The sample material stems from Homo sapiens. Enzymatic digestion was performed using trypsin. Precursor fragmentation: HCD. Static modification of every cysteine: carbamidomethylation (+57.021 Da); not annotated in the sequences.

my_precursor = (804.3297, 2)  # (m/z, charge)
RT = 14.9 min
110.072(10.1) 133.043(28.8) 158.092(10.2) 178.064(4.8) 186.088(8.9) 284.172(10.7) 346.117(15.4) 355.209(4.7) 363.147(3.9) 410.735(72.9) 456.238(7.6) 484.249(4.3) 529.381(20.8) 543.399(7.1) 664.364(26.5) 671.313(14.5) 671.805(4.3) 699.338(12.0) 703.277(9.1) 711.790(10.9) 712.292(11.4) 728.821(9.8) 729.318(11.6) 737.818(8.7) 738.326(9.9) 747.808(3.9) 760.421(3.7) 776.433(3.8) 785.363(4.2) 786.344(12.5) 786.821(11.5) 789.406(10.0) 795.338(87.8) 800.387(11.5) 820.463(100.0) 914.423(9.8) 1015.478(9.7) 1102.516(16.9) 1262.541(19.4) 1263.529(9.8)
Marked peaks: 284.17: y2 +HK, 355.21: y3 +A, 484.25: y4 +E, 699.34: y6 +SQ, 800.39: y7 +T, 914.42: y8 +N, 1015.48: y9 +T, 1102.52: y10 +S, 1262.54: y11 +C, 711.79: y12^2 +C, 186.09: b2 +NA, 346.12: b3 +C, 703.28: y12-17^2, 158.09: a2, 795.34: precursor-18^2, 110.07: immonium H, 133.04: immonium C(cam), 712.29: y12^2 isotope
Top candidate: NACCSTNTSQEAHK (confident)
Mods: only the fixed ones; Calculated monoisotopic mass: 1606.6464 Da; Explained intensity: 45%; Backbone bonds with an ion: 10 of 13; From protein: Folate receptor alpha (FOLR1, P15328); Residues: 63-76; Organism: Homo sapiens; Residues whose order the peaks leave open: N1-A2, S9-Q10, H13-K14